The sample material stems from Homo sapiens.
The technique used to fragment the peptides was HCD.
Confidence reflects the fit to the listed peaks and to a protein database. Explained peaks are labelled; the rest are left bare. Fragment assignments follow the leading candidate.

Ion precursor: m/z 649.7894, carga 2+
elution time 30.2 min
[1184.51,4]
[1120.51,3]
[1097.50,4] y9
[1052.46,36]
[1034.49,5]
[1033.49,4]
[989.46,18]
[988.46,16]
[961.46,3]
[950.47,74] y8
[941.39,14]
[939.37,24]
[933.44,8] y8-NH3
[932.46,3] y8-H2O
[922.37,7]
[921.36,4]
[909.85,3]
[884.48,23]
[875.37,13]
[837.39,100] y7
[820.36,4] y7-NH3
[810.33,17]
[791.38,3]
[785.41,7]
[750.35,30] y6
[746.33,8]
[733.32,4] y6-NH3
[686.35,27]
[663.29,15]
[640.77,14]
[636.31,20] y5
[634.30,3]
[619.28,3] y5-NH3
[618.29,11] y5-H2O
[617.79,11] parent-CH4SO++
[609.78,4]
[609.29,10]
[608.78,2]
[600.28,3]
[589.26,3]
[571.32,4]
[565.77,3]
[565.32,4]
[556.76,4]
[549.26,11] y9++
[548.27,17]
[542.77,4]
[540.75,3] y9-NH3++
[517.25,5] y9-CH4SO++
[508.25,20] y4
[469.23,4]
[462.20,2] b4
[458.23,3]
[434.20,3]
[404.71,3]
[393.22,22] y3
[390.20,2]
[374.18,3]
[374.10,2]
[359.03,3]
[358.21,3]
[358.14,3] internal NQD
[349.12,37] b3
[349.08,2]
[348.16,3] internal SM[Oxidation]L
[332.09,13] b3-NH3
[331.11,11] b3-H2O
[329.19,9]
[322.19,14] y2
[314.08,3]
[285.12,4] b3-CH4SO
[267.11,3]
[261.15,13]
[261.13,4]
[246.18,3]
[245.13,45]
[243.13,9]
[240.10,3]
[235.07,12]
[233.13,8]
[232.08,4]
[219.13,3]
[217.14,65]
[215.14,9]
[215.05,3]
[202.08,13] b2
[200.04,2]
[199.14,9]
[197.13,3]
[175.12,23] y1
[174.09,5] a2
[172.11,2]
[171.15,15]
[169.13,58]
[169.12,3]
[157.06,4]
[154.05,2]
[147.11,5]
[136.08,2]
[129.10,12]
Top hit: NSM[Oxidation]LSNQDAFR 0.99
Formula: C52H83N17O20S
Theoretical neutral mass: 1297.5721 Da
Mass error: -6.0 ppm
Protein: Differentially expressed in FDCP 6 homolog (DEF6, Q9H4E7)
Location: 110-120
Precursor neutral mass: 1297.564 Da